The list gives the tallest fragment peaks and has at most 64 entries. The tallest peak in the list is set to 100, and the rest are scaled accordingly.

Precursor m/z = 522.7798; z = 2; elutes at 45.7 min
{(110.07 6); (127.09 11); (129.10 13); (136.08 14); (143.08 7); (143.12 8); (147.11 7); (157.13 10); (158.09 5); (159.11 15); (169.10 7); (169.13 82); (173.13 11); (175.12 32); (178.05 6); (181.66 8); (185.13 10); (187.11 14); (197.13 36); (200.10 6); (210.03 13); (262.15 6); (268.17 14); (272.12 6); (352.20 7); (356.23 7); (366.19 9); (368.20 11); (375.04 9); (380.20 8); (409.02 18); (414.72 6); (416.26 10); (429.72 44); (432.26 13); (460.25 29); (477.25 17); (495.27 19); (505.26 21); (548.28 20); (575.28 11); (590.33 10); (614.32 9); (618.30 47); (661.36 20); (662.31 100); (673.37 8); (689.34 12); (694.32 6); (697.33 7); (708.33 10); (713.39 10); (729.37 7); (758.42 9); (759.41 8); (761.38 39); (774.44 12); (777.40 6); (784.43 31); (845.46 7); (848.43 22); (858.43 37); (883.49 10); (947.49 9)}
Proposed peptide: PVAVM(ox)DQLR (0.99)
Chemical formula: C44H77N13O14S
Theoretical neutral mass: 1043.5434 Da
Precursor mass error: +1.6 ppm
Cleavages seen: 5 of 8
Organism: Mycobacterium tuberculosis
Measured neutral mass: 1043.545 Da
Order not shown by the fragments: V4-D6, Q7-L8
Marked peaks: 175.12 is y(1) +R, 416.26 is y(3) +QL, 777.40 is y(6) +VM(ox)D, 848.43 is y(7) +A, 947.49 is y(8) +V, 197.13 is b(2) +PV, 268.17 is b(3) +A, 158.09 is y(1)-NH3, 614.32 is y(5)-CH4SO, 713.39 is y(6)-CH4SO, 784.43 is y(7)-CH4SO, 169.13 is a(2)

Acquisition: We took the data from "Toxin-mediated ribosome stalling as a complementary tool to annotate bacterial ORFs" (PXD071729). The biological material was derived from Mycobacterium tuberculosis H37Rv. The peptides come from proteins digested with trypsin. Instrument = Orbitrap Eclipse.